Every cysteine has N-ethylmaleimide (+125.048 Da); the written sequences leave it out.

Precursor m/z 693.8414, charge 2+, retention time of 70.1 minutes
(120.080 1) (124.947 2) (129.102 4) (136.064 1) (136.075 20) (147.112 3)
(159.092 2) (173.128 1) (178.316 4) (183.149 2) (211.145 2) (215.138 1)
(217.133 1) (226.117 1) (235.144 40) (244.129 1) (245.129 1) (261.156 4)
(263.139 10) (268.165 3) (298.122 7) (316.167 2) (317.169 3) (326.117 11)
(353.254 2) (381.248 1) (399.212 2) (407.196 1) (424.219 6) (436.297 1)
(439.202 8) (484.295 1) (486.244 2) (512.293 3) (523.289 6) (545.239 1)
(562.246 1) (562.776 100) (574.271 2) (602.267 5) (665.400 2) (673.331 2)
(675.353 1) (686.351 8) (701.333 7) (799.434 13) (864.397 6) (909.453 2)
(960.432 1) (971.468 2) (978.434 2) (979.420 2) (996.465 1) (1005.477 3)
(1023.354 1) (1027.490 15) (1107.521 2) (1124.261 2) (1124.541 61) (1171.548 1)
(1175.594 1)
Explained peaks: 129.102 is y1-H2O | 136.075 is Y immonium | 147.112 is y1 | 235.144 is a2 | 244.129 is y2-NH3 | 245.129 is b2-H2O | 261.156 is y2 | 263.139 is b2 | 298.122 is int PC-CO | 326.117 is int PC | 407.196 is y3-NH3 | 424.219 is y3 | 439.202 is int PCL | 523.289 is y4 | 562.776 is y8++ | 602.267 is int PCLY | 686.351 is y5 | 701.333 is b5 | 799.434 is y6 | 864.397 is b6 | 1027.490 is y7 | 1107.521 is y8-NH3 | 1124.541 is y8
Top candidate: YVPCLYVYNK (confidence 99%)
Modified residues: only the fixed ones
Precursor mass error: -0.5 ppm
Backbone bonds with an ion: 8 of 9
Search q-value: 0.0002
Residues whose order the peaks leave open: Y1-V2

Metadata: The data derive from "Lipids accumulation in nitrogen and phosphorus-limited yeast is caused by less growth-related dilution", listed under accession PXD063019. The study's record names Yarrowia lipolytica and Rhodotorula toruloides. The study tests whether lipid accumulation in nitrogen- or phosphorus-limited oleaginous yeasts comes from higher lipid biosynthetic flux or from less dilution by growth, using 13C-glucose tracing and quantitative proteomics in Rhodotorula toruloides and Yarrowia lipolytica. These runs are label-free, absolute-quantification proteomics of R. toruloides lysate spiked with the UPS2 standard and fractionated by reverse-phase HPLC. Sample details: strain: IFO0880; material: cells; method: label-free data-dependent acquisition, Orbitrap Fusion Lumos. The protein sample was treated with trypsin for digestion. For these spectra the fragmentation method was HCD.